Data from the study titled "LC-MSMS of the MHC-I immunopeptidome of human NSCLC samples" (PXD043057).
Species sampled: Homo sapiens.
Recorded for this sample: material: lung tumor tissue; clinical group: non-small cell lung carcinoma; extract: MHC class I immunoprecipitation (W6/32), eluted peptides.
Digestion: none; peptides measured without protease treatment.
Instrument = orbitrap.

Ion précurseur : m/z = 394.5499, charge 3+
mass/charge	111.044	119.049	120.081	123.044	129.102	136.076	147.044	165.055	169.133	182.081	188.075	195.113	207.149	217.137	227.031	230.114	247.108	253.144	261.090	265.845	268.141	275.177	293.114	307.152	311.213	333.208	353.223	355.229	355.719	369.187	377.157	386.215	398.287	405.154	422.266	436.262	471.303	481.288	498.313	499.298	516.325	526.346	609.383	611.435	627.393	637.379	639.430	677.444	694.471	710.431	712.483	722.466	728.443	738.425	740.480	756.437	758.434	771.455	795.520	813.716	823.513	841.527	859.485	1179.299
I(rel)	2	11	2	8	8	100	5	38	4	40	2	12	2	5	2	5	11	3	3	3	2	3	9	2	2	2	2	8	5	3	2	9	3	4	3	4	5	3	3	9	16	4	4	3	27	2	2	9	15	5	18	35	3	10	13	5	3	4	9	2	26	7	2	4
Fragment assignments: imm. Y (136.08), y1 (182.08), b2 (230.11), internal ME (261.09), y2-H2O (293.11), b3-NH3 (369.19), b3 (386.22), internal RLK (398.29), b7++ (436.26), a4 (471.30), b4-H2O (481.29), b4 (499.30), internal QRLK (526.35), b5-H2O (609.38), b5 (627.39), a6 (712.48), b6-H2O (722.47), b6 (740.48)
Best hit: TQRLKIMEY, probability 0.99
PTMs: none
Elemental formula: C52H88N14O15S
Precursor error: +0.4 ppm
Backbone bonds with an ion: 7 of 8
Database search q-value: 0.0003
Neutral mass: 1180.628 Da
Stretches of unproven order: T1-Q2